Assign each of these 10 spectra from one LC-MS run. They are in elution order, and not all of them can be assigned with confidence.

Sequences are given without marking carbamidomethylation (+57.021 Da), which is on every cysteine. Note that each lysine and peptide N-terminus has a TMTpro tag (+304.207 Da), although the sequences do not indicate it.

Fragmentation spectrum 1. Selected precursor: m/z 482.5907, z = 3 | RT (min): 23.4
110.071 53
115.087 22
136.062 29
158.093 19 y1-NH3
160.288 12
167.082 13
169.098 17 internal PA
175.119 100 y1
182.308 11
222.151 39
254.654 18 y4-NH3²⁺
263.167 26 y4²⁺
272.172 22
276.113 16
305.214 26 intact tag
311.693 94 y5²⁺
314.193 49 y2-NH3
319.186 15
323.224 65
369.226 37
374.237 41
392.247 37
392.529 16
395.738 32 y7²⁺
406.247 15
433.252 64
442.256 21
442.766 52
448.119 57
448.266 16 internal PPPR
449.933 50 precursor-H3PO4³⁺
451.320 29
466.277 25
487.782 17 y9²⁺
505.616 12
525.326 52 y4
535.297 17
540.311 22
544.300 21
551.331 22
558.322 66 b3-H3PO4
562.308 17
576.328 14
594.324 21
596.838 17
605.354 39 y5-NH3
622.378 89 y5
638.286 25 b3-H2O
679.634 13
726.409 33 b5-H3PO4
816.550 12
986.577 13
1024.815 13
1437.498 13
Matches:
#1 S(+79.97)PSPAPPPRR (70%)
#2 SPS(+79.97)PAPPPRR (30%)
These differ only in where the modification sits.
Organism: Homo sapiens

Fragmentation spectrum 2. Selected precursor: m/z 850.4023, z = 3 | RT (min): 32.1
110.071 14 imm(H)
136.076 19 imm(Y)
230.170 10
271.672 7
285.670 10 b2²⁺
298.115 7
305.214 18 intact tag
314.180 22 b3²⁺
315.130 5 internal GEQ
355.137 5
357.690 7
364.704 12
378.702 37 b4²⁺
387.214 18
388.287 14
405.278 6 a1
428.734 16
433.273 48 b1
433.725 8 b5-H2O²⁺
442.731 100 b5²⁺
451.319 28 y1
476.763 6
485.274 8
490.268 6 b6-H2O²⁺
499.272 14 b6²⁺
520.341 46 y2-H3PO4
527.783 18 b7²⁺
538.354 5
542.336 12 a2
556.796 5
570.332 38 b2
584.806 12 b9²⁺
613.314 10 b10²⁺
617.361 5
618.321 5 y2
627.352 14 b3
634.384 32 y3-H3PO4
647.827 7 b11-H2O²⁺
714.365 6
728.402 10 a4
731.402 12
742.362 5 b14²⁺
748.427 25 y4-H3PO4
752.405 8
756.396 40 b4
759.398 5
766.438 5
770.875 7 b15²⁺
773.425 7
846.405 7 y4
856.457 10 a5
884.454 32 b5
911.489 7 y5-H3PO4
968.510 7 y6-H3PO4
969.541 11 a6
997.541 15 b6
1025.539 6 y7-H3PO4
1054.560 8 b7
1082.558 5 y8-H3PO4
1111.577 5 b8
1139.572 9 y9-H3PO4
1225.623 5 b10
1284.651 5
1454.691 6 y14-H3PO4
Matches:
#1 QHGEQLGGGGSGGGGYNNS(+79.97)K (99%)
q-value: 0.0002
Organism: Homo sapiens

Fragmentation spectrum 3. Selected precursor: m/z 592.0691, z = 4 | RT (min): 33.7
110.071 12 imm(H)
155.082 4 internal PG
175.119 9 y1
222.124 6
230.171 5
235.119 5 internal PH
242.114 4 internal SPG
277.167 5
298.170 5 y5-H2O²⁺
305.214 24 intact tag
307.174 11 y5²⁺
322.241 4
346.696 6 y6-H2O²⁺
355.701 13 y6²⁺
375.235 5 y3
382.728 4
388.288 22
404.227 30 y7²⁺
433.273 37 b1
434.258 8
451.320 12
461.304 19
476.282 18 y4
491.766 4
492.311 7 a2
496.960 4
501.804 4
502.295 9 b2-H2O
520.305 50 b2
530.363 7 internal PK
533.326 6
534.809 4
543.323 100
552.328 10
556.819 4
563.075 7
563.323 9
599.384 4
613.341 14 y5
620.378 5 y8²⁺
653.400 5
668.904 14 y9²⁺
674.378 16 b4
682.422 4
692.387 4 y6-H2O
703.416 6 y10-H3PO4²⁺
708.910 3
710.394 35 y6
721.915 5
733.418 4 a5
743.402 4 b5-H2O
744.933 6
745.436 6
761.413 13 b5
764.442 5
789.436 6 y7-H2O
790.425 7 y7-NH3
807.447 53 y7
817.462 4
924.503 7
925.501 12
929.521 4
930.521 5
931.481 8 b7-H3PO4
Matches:
#1 QSPGSTS(+79.97)PKPPHTLSR (98%)
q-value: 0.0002
Organism: Homo sapiens

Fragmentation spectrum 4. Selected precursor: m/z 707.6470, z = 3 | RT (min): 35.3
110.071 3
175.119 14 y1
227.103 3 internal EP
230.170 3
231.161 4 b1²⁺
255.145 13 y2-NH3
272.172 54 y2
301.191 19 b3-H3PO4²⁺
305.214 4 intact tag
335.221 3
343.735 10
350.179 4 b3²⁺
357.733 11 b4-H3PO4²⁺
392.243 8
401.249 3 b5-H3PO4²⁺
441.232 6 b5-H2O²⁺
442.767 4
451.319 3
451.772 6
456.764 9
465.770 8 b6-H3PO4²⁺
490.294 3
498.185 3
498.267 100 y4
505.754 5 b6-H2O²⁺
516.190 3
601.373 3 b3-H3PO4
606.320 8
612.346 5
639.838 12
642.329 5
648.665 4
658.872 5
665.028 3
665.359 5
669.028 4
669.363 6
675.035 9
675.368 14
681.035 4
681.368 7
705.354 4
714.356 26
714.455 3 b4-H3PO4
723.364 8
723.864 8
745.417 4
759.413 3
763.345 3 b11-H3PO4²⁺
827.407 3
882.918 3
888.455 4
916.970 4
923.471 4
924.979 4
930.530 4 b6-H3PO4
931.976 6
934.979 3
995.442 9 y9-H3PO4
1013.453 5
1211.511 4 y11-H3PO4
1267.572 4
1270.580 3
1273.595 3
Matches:
#1 RAS(+79.97)ISEPS(+79.97)DTDPEPR (40%)
#2 RAS(+79.97)IS(+79.97)EPSDTDPEPR (35%)
#3 RAS(+79.97)ISEPSDT(+79.97)DPEPR (20%)
These differ only in where the modification sits.
Organism: Homo sapiens

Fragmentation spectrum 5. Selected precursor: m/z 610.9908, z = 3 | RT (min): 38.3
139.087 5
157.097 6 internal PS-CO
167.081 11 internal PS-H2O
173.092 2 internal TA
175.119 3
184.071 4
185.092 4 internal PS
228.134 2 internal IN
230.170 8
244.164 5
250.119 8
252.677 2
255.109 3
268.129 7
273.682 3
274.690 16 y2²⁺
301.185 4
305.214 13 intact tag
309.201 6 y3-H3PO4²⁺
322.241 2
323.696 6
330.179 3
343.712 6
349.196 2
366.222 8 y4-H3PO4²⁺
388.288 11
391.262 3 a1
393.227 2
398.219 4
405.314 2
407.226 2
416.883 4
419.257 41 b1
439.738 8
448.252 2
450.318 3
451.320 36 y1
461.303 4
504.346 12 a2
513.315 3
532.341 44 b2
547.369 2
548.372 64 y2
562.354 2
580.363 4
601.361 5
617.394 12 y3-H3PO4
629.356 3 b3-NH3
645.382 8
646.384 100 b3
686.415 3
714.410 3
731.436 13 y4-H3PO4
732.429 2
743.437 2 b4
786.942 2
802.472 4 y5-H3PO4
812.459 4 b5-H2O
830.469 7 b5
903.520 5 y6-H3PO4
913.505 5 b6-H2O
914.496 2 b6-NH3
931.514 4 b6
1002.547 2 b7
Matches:
#1 NINPSTANS(+79.97)PK (99%)
Organism: Homo sapiens

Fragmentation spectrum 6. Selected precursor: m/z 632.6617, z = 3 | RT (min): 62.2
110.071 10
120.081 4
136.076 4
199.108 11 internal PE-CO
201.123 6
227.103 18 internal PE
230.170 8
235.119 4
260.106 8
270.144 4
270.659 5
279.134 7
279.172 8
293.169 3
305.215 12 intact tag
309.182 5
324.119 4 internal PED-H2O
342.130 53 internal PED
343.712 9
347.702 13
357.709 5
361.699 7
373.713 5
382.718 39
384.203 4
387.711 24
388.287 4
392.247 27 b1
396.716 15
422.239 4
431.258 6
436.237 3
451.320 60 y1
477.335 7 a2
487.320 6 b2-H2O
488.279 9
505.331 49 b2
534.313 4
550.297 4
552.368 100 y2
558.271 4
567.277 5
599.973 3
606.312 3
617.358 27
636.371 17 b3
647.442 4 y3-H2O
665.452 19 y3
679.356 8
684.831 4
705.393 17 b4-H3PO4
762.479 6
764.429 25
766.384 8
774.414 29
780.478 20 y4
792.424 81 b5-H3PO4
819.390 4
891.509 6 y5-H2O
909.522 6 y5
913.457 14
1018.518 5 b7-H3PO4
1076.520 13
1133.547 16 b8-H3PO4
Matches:
#1 SLMS(+79.97)SPEDLTK (60%)
#2 SLMSS(+79.97)PEDLTK (40%)
These differ only in where the modification sits.
Organism: Homo sapiens

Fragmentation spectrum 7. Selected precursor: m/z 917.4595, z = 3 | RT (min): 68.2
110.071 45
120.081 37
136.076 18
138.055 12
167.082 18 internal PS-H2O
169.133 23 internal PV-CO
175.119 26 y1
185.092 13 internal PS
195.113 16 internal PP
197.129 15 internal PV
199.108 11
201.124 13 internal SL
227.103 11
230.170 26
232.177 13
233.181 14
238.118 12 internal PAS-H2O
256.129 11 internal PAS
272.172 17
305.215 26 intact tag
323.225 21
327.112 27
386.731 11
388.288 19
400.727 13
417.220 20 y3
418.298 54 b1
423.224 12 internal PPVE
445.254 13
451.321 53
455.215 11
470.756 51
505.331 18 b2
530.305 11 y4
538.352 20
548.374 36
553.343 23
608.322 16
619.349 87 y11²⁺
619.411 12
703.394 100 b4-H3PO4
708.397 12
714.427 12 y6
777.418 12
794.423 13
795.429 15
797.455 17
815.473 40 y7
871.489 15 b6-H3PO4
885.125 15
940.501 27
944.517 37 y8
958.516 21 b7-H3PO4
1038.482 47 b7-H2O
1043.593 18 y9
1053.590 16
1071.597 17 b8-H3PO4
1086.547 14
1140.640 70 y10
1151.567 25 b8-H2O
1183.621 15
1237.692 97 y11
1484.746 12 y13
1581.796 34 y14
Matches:
#1 LSES(+79.97)PASLPSCPPVETALINQR (99%)
Organism: Homo sapiens

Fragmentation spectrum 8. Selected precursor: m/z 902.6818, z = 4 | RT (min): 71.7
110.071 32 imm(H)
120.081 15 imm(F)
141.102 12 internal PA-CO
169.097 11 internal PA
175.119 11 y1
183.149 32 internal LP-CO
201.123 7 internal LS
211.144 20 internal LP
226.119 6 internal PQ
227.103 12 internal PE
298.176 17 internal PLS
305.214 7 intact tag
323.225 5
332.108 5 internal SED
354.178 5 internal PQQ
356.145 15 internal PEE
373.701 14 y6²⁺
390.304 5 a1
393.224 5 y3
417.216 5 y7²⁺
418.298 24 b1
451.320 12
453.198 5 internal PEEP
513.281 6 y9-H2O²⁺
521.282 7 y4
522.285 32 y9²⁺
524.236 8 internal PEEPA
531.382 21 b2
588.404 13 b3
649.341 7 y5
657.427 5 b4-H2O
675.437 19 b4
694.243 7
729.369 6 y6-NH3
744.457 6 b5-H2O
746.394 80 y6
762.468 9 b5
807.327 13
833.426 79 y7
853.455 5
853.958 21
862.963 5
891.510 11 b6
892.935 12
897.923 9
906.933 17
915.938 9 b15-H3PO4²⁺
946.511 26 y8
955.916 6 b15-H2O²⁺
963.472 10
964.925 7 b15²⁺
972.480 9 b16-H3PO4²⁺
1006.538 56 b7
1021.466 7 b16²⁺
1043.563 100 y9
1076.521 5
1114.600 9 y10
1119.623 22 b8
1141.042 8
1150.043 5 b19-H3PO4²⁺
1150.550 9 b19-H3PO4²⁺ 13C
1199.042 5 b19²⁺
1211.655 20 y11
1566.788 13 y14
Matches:
#1 LLGSSEDLSSDS(+79.97)ESHLPEEPAPLSPQQAFR (30%)
#2 LLGSSEDLSS(+79.97)DSESHLPEEPAPLSPQQAFR (25%)
#3 LLGSSEDLSSDSES(+79.97)HLPEEPAPLSPQQAFR (25%)
#4 LLGSSEDLS(+79.97)SDSESHLPEEPAPLSPQQAFR (20%)
These differ only in where the modification sits.
Organism: Homo sapiens

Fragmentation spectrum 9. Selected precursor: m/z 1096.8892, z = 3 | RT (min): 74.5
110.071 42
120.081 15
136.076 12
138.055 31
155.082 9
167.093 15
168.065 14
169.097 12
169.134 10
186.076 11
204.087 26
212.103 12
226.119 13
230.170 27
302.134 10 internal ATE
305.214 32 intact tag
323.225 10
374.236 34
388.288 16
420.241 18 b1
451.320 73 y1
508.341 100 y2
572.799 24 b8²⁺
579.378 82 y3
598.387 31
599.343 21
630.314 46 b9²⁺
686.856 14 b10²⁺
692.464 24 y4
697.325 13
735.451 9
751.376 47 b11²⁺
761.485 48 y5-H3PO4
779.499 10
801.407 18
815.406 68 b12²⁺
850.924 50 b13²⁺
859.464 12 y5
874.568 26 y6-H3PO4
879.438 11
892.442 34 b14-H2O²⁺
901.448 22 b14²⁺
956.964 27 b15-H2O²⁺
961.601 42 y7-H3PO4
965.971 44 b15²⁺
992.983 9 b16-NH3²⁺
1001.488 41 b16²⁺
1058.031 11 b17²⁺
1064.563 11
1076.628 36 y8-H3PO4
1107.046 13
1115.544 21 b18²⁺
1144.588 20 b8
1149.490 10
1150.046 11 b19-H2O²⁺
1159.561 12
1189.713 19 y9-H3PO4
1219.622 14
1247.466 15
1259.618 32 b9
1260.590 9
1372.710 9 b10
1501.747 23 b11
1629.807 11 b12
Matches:
#1 DRPVAGEDDLEQATEALDSIS(+79.97)LAGK (98%)
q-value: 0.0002
Organism: Homo sapiens

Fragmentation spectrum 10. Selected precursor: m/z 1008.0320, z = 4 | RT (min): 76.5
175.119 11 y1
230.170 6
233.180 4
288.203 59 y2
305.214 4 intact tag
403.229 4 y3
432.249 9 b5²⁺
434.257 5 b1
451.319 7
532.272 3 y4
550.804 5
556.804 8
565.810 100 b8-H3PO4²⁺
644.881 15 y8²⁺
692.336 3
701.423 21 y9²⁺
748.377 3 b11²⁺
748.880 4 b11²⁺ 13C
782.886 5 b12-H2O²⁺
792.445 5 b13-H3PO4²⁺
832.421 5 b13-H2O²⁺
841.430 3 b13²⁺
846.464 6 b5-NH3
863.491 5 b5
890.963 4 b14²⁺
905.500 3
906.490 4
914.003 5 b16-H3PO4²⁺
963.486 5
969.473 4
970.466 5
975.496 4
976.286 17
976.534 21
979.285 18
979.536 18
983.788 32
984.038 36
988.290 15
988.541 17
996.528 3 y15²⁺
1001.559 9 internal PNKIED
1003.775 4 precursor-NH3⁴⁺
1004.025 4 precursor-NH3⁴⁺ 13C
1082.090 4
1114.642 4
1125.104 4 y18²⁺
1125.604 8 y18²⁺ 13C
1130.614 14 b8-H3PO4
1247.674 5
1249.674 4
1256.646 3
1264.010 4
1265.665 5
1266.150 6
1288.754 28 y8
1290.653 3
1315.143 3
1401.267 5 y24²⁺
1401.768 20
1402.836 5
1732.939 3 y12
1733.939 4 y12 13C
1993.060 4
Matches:
#1 EVSSRPST(+79.97)PGLSVVSGISATSEDIPNKIEDLR (70%)
#2 EVSSRPS(+79.97)TPGLSVVSGISATSEDIPNKIEDLR (20%)
These differ only in where the modification sits.
Organism: Homo sapiens

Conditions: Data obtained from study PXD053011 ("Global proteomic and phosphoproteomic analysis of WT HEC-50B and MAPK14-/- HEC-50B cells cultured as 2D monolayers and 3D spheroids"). The biological source of the sample is Homo sapiens. The study asks how 3D spheroid culture, which mimics malignant peritoneal effusion, changes the proteome and phosphoproteome of high grade endometrial carcinoma cells, and whether the kinase MAPK14 (p38a) is needed for these changes. Wild type and MAPK14 knockout HEC-50B cells were grown as 2D monolayers or 3D spheroids for 12 days in biological triplicate, then TMTpro 16plex labelled and pooled. These runs are the phosphopeptide-enriched fractions of the pooled plex. The sample: strain: HEC-50B; material: cells; time: 12 days culture; extract: phosphopeptides (Fe-NTA enrichment); mixed conditions: wild type and MAPK14 knockout, 2D monolayer and 3D spheroid; fraction: 1. Proteolytic enzyme: trypsin. Fragmentation by HCD; spectra measured on Orbitrap Exploris 480.